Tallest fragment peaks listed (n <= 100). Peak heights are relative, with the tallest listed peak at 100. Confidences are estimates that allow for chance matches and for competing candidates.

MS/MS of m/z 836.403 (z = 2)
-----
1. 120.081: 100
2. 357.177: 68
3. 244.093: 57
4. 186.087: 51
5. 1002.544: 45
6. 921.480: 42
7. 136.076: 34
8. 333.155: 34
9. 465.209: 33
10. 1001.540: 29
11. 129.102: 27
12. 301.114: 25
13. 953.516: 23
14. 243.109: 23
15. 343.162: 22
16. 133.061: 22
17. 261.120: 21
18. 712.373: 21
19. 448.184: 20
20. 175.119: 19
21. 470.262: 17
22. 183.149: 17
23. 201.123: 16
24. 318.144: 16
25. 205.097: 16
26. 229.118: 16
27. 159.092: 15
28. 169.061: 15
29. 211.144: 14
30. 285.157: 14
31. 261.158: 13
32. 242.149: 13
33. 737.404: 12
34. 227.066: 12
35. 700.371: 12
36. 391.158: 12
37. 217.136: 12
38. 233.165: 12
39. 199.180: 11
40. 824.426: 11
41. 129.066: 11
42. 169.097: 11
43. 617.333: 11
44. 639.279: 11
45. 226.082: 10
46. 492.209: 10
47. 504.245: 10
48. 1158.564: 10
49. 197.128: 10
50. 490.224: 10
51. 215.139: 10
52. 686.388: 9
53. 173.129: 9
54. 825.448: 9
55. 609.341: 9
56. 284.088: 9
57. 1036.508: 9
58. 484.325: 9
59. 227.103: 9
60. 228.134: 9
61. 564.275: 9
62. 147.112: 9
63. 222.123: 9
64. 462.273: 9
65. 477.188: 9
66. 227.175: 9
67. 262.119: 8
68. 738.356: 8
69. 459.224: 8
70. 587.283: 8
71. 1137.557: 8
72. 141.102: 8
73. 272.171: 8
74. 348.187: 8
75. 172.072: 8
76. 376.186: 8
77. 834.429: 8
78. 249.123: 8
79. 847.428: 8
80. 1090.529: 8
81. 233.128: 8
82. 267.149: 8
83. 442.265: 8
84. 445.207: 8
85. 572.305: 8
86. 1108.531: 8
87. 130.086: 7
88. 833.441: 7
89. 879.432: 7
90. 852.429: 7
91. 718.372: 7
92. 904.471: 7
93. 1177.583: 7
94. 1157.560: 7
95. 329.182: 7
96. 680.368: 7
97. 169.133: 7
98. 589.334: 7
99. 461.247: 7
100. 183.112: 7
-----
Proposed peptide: LDQLFTFNEVFGQN
Confidence: very strong
Other contenders: none in contention
Modified residues: none | Calculated mass: 1670.7940 Da | Share of listed intensity explained: 41% | Cleavages seen: 10 of 13 | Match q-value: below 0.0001 | Measured neutral mass: 1670.791 Da
Marked peaks: [(133.061, "y1"), (261.120, "y2"), (318.144, "y3"), (465.209, "y4"), (564.275, "y5"), (229.118, "b2"), (357.177, "b3"), (470.262, "b4"), (617.333, "b5"), (718.372, "b6"), (1108.531, "b9"), (243.109, "y2-18"), (244.093, "y2-17"), (301.114, "y3-17"), (448.184, "y4-17"), (700.371, "b6-18"), (847.428, "b7-18"), (1090.529, "b9-18"), (201.123, "a2"), (329.182, "a3"), (442.265, "a4"), (589.334, "a5"), (333.155, "FGQ internal"), (343.162, "NEV internal"), (376.186, "EVF internal"), (391.158, "FNE internal"), (492.209, "TFNE internal"), (504.245, "DQLF internal"), (120.081, "immonium F")]

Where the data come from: The biological material was derived from Maribacter sp. MAR_2009_72. Protein cleavage by trypsin. The measurements used Q Exactive HF as the mass spectrometer and HCD for fragmentation.